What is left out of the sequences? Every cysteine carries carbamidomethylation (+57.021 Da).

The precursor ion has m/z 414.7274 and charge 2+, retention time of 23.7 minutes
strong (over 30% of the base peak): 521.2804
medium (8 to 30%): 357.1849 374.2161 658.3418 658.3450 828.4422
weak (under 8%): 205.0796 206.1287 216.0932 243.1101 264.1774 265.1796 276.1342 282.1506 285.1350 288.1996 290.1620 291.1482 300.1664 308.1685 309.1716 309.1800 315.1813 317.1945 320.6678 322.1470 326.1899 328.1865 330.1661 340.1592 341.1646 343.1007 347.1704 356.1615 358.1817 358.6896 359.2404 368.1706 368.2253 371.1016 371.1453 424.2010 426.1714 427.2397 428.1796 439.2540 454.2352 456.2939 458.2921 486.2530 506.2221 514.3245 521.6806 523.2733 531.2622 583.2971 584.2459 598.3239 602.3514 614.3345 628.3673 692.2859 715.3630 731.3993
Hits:
1. LGHFGAAR - 0.99
Molecular formula: C37H57N13O9; Calculated mass: 827.4402 Da; Mass error: +0.0 ppm; Matched intensity: 58%; Bonds covered: 6 of 7; From protein: Aminopeptidase N (pepN, P37893); Position in protein: 694-701; Species: Caulobacter vibrioides; Precursor neutral mass: 827.440 Da; Order taken from the database: A7-R8
Explained peaks: 521.2804 -> y5+ | 374.2161 -> y4+ | 357.1849 -> y4-NH3+ | 658.3418 -> y6+ | 828.4422 -> parent+ | 276.1342 -> int FGA | 715.3630 -> y7+ | 317.1945 -> y3+ | 583.2971 -> b6+ | 285.1350 -> int HF | 300.1664 -> y3-NH3+ | 358.1817 -> y7++ | 347.1704 -> int FGAA | 308.1685 -> b3+ | 290.1620 -> b3-H2O+

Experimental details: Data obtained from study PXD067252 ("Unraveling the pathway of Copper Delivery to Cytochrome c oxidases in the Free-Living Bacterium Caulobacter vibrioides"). Organism: Caulobacter vibrioides NA1000. Sample conditions: strain: NA1000; material: whole cells. Protein digestion was performed with trypsin. The instrument was timsTOF Pro.